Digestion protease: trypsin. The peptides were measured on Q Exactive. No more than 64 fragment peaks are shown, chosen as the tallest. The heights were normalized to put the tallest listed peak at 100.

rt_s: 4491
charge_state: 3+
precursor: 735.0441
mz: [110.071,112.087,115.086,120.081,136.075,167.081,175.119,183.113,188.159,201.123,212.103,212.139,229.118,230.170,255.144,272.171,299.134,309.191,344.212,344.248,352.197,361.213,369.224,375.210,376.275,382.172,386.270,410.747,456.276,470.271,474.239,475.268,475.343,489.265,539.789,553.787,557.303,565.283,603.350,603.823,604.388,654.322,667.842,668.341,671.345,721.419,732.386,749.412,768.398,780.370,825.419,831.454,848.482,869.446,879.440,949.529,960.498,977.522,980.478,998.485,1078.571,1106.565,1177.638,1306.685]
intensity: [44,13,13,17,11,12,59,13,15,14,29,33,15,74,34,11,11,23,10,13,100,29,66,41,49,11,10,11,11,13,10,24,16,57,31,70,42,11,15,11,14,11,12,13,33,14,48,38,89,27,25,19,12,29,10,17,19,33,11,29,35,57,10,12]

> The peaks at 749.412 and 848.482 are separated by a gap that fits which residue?
The match is valine (V): gap 99.070, residue mass 99.068.

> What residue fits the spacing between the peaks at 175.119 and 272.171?
Observed difference: 97.052. Matching residue: proline (P). Residue mass: 97.053.

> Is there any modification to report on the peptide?
Yes. Modification list: a TMT 6/10/11-plex tag on the N-terminus.

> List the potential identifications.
{"(+229.16)-RSFEVEEVETPNSTPPR": "99%"}

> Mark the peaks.
* 112.087 = R-NH3 immonium
* 120.081 = F immonium
* 175.119 = y1
* 201.123 = internal EV-CO
* 212.103 = internal PN
* 229.118 = internal EV
* 230.170 = cleaved tag
* 255.144 = y2-NH3
* 272.171 = y2
* 299.134 = internal PNS
* 352.197 = y3-NH3
* 369.224 = y3
* 375.210 = b4^2
* 386.270 = b1
* 456.276 = b2-NH3
* 470.271 = y4
* 489.265 = b6^2
* 553.787 = b7^2
* 557.303 = y5
* 654.322 = y6-NH3
* 667.842 = b9^2
* 668.341 = b9^2 13C
* 671.345 = y6
* 721.419 = a4
* 732.386 = b4-NH3
* 749.412 = b4
* 768.398 = y7
* 831.454 = b5-NH3
* 848.482 = b5
* 869.446 = y8
* 949.529 = a6
* 960.498 = b6-NH3
* 977.522 = b6
* 980.478 = y9-H2O
* 998.485 = y9
* 1078.571 = a7
* 1106.565 = b7

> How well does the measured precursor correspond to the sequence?
Since the calculated m/z is 735.0446, the error works out to -0.7 ppm.

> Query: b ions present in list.
b1, b4, b5, b6, b7 and b9.

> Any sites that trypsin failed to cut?
Total missed: 1 (after R1).